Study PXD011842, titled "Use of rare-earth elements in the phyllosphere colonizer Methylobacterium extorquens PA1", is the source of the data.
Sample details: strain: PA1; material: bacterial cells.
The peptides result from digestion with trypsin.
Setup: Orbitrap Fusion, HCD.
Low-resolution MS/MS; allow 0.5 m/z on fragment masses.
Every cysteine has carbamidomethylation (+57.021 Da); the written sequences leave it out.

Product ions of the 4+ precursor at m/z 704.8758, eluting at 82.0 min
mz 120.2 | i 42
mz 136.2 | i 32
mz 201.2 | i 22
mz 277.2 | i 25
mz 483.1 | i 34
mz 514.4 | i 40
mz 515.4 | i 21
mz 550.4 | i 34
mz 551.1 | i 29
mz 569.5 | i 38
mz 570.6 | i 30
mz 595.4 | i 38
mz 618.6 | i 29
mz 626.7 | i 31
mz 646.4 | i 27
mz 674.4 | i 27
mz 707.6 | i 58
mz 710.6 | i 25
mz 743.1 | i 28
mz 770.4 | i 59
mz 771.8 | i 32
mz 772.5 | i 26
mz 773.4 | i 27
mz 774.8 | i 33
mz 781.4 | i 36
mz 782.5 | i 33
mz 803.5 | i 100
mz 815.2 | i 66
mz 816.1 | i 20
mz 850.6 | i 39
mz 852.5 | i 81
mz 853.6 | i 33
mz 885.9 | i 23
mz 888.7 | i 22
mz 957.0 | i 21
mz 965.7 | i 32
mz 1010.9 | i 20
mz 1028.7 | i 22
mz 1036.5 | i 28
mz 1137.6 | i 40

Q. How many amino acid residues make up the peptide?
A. 28 residues.

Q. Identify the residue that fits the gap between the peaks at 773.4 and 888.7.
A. Observed difference: 115.3. Matching residue: aspartate (D). Residue mass: 115.0.

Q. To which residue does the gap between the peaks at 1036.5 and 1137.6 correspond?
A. The distance between the peaks is 101.1, which fits the residue mass of threonine (T), 101.0.

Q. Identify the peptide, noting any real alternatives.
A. KPMVAFVDGTAASGAYITAIAADHIVAR (0.99)

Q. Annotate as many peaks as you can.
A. immonium F = 120.2; immonium Y = 136.2; y11 2+ = 569.5; y5 = 595.4; a6 = 646.4; b6 = 674.4; y13 2+ = 707.6; y14 2+ = 743.1; y15 2+ = 771.8; b7 = 773.4; y7 = 781.4; y16 2+ = 815.2; y17 2+ = 850.6; y8 = 852.5; y8 M+1 = 853.6; y18 2+ = 885.9; b8 = 888.7; y9 = 965.7; y10 = 1036.5; y11 = 1137.6

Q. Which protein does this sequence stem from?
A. S49 family peptidase (BK022_08455, A0A1S1P7E6), residues 114 to 141; number of other genes with the same peptide: 1.

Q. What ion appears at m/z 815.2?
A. The peak at m/z 815.2 comes from y16 2+, that is, the last 16 residues (SGAYITAIAADHIVAR), charge 2+.

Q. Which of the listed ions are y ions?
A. y5, y7, y8, y9, y10, y11, y13, y14, y15, y16, y17 and y18.

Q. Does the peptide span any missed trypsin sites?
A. It has none.